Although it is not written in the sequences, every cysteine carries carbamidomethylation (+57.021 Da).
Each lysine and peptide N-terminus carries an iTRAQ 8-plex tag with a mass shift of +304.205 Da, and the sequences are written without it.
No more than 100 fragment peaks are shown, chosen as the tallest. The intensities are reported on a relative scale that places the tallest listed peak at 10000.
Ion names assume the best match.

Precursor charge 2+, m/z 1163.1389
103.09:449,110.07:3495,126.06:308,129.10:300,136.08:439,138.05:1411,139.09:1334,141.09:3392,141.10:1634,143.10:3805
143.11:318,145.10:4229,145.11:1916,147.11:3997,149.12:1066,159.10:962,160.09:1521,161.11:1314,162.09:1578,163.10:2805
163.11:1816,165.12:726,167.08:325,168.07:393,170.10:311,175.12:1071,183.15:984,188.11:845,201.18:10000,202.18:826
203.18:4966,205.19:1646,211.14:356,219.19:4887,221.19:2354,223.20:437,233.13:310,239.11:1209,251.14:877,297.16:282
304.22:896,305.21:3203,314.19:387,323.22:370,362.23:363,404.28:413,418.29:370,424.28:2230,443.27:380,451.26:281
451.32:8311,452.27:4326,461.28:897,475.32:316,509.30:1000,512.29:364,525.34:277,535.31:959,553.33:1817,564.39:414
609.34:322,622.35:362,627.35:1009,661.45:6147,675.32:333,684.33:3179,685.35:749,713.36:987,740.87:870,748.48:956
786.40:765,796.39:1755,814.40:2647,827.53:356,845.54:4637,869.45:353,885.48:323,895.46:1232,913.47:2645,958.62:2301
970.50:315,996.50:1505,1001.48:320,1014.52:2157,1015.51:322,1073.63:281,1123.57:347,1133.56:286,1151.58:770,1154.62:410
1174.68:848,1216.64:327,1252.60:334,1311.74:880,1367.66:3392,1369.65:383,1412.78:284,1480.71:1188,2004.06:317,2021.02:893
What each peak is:
m/z 451.32: y1
m/z 564.39: y2
m/z 661.45: y3
m/z 748.48: y4
m/z 845.54: y5
m/z 958.62: y6
m/z 1073.63: y7
m/z 1174.68: y8
m/z 1311.74: y9
m/z 1412.78: y10
m/z 452.27: b1
m/z 553.33: b2
m/z 713.36: b3
m/z 814.40: b4
m/z 913.47: b5
m/z 1014.52: b6
m/z 1151.58: b7
m/z 1252.60: b8
m/z 1367.66: b9
m/z 684.33: b9^2
m/z 1480.71: b10
m/z 740.87: b10^2
m/z 827.53: y5-18
m/z 535.31: b2-18
m/z 796.39: b4-18
m/z 895.46: b5-18
m/z 996.50: b6-18
m/z 1133.56: b7-18
m/z 675.32: b9-18^2
m/z 424.28: a1
m/z 525.34: a2
m/z 786.40: a4
m/z 885.48: a5
m/z 1154.62: p-17^2
m/z 183.15: int LP-28
m/z 211.14: int LP
m/z 239.11: int TH
m/z 110.07: imm(H)
m/z 305.21: intact tag
Suggested sequence: FTCTVTHTDLPSPLK (99%)
Modifications: only the fixed ones
Elemental formula: C90[13C]14H169N25[15N]2O30S
Error: -1.2 ppm
Bond coverage: 14 of 14
Order not fixed by the main ion series: none

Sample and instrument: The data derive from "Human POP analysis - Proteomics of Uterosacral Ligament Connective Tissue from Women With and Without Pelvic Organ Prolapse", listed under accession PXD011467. Derived from Homo sapiens. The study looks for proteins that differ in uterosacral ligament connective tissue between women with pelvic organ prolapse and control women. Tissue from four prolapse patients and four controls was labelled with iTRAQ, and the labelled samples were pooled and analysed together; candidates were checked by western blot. Recorded for this sample: material: uterosacral ligament connective tissue. The sample was digested using trypsin. What were the spectra measured on? Q Exactive.